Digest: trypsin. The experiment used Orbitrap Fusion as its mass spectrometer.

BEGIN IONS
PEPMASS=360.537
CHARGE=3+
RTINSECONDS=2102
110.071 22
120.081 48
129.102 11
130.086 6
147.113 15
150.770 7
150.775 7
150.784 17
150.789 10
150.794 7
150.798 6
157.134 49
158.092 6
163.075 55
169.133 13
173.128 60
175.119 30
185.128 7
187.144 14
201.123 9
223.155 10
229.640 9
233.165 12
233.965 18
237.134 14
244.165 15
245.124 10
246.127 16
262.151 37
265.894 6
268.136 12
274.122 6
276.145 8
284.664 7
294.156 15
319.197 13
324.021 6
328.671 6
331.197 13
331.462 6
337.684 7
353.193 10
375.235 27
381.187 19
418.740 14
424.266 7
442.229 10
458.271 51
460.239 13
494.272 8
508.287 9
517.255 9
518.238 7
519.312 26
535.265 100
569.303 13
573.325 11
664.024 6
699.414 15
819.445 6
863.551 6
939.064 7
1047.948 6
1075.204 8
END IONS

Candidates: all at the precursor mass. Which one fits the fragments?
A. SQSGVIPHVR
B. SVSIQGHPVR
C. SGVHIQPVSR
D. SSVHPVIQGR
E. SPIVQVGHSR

Which one? C, SGVHIQPVSR. Count of matched b and y ions: 1 for A, 1 for B, 8 for C, 1 for D and 2 for E.

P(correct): 0.99
Ions assigned:
175.12  y1+
262.15  y2+
458.27  y4+
229.64  y4++
699.41  y6+
418.74  y7++
381.19  b4+
494.27  b5+
158.09  y1-NH3+
245.12  y2-NH3+
569.30  y5-NH3+
284.66  y5-H2O++
819.45  y7-NH3+
353.19  a4+
294.16  int GVH
110.07  immonium H